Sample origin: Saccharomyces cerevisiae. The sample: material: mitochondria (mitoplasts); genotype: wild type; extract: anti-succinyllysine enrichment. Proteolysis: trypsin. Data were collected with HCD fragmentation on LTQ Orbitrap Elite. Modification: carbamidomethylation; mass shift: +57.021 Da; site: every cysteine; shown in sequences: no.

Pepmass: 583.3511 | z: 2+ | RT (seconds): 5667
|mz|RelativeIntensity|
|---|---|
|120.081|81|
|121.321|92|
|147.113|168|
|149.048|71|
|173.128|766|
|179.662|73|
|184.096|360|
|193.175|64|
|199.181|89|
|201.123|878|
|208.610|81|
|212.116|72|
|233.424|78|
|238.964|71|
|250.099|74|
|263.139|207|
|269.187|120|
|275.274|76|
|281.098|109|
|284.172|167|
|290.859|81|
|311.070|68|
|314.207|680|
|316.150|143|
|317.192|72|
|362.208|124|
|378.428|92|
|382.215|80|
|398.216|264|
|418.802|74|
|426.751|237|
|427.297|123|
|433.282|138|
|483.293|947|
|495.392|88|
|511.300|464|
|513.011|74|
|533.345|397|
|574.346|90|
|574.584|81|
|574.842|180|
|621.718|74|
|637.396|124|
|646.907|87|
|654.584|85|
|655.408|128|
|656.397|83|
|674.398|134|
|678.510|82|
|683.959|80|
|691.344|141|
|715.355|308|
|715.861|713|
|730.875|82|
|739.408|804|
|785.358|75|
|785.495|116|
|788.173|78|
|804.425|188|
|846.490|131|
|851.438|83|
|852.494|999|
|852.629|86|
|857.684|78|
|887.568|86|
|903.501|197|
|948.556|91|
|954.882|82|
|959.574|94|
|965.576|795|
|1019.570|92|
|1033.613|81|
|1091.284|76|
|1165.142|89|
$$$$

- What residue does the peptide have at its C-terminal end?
  K, that is, lysine.

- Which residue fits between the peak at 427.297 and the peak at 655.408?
  The residue matching the gap of 228.111 is lysine (K) with succinylation, residue mass 228.111.

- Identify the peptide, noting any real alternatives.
  - SLLLK(succ)LNHK | 0.90

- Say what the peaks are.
  147.113 is y1, 173.128 is a2, 201.123 is b2, 284.172 is y2, 314.207 is b3, 398.216 is y3, 426.751 is y6++, 427.297 is b4, 483.293 is y7++, 511.300 is y4, 574.346 is precursor-H2O++, 574.842 is precursor-NH3++, 637.396 is b5-H2O, 655.408 is b5, 739.408 is y5, 852.494 is y6, 948.556 is y7-NH3, 965.576 is y7